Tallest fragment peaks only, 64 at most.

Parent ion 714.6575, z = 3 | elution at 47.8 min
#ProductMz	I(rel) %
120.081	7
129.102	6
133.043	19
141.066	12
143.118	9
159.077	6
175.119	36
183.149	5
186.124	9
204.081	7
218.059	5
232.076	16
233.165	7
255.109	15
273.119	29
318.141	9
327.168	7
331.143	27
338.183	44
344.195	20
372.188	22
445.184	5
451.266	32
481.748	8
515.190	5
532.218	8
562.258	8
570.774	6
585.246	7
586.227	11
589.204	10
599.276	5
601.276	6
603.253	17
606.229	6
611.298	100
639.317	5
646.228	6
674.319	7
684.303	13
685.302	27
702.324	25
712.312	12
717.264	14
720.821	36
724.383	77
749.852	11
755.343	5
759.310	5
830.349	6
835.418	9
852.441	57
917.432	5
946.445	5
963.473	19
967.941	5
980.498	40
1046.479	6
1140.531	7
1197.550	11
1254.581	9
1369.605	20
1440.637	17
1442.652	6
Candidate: GTNVC[Carbamidomethyl]AVAN[Deamidated]GGC[Carbamidomethyl]QQLC[Carbamidomethyl]LYR, 98%
Modifications: carbamidomethylation on C5, deamidation on N9, carbamidomethylation on C12 and carbamidomethylation on C16; Formula: C86H140N28O30S3; Precursor mass error: +2.5 ppm; Intensity explained: 81%; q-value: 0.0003; Protein match: Prolow-density lipoprotein receptor-related protein 1 (Lrp1, Q91ZX7); Residues: 2156-2174; Species: Mus musculus
Marked peaks: 175.119 (y_1); 338.183 (y_2); 451.266 (y_3); 611.298 (y_4); 724.383 (y_5); 852.441 (y_6); 980.498 (y_7); 1140.531 (y_8); 570.774 (y_8++); 1197.550 (y_9); 599.276 (y_9++); 1254.581 (y_10); 1369.605 (y_11); 685.302 (y_11++); 1440.637 (y_12); 720.821 (y_12++); 159.077 (b_2); 273.119 (b_3); 372.188 (b_4); 532.218 (b_5); 603.253 (b_6); 702.324 (b_7); 835.418 (y_6-NH3); 963.473 (y_7-NH3); 562.258 (y_8-NH3++); 712.312 (y_12-NH3++); 141.066 (b_2-H2O); 255.109 (b_3-H2O); 515.190 (b_5-NH3); 585.246 (b_6-H2O); 586.227 (b_6-NH3); 344.195 (a_4); 204.081 (int(C[Carbamidomethyl]A-CO)); 218.059 (int(GC[Carbamidomethyl])); 232.076 (int(C[Carbamidomethyl]A)); 331.143 (int(VC[Carbamidomethyl]A)); 445.184 (int(NVC[Carbamidomethyl]A)); 133.043 (immonium C(cam))

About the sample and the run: Derived from Mus musculus. Experimental condition: material: primary myoblasts; genotype: floxed control (Tnf flox); time: 2 days differentiation; extract: cytoplasmic protein fraction. Cleavage enzyme: trypsin. Peptides were fragmented with HCD and the spectra were recorded on Orbitrap Exploris 480.